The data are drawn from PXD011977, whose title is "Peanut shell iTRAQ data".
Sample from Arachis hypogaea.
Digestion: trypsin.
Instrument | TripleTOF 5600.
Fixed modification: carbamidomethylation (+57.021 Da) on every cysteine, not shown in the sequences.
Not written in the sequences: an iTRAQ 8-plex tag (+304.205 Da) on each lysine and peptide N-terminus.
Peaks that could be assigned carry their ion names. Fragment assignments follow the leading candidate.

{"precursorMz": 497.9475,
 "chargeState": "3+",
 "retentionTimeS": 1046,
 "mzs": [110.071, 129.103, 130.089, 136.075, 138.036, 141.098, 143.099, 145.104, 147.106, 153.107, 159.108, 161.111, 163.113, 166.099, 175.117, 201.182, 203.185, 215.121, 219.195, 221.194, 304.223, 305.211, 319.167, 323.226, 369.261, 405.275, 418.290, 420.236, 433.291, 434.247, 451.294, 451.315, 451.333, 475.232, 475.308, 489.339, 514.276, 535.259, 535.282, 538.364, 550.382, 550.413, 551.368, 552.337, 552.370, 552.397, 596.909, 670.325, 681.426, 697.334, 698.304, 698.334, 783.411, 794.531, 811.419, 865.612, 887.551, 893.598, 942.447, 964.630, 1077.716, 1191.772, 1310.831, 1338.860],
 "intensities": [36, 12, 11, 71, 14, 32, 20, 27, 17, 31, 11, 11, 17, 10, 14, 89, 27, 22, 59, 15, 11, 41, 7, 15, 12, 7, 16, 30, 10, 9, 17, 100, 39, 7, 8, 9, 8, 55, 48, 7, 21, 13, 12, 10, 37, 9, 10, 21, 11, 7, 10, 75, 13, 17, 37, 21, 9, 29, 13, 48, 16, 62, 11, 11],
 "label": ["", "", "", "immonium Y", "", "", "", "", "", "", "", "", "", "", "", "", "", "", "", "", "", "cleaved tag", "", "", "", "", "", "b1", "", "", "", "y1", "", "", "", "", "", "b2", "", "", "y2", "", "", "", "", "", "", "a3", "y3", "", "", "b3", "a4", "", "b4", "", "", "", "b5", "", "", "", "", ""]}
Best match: DDYLMVK
Probability: 99%
Modifications: only the fixed ones
Chemical formula: C53[13C]14H110N14[15N]2O19S
Theoretical neutral mass: 1490.8264 Da
Observed mass: 1490.821 Da
Order taken from the database: none